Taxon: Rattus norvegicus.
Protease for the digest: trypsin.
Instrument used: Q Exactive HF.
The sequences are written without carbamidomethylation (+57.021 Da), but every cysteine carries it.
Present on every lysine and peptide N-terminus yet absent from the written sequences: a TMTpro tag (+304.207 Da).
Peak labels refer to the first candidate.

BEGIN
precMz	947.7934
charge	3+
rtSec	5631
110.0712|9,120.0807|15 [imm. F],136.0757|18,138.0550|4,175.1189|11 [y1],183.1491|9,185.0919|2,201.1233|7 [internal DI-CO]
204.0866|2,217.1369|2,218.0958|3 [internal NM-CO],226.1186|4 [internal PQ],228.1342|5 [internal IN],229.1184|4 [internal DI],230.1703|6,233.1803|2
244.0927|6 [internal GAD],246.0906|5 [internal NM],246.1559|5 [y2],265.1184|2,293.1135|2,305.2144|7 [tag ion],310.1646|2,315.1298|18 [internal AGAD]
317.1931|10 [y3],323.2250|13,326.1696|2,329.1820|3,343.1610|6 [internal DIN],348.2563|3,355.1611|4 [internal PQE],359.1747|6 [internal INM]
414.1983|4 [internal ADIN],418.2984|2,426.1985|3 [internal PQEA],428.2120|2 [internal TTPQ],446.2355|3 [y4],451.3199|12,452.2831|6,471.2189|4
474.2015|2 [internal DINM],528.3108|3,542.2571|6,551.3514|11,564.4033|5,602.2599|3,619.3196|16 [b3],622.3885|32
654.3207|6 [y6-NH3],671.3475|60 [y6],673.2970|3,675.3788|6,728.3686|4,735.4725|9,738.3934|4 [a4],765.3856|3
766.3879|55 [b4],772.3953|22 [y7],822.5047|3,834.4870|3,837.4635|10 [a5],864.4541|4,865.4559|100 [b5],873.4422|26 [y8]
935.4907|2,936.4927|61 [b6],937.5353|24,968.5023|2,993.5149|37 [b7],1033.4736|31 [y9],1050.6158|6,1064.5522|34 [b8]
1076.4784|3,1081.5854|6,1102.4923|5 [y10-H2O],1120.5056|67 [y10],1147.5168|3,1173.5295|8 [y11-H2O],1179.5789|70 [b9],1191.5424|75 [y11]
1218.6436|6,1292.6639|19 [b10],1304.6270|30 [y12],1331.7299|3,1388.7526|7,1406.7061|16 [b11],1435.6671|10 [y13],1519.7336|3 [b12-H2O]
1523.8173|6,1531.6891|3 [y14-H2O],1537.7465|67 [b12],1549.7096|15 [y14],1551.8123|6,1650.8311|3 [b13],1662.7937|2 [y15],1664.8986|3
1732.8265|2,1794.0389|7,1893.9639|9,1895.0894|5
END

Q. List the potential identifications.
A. PGCFVAGADINMLASCTTPQEAAR
How sure: 0.99
Alternatives: nothing close

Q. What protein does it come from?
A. Trifunctional enzyme subunit alpha, mitochondrial (Hadha, Q64428), residues 95 to 118 (not unique: other genes encoding it, 1).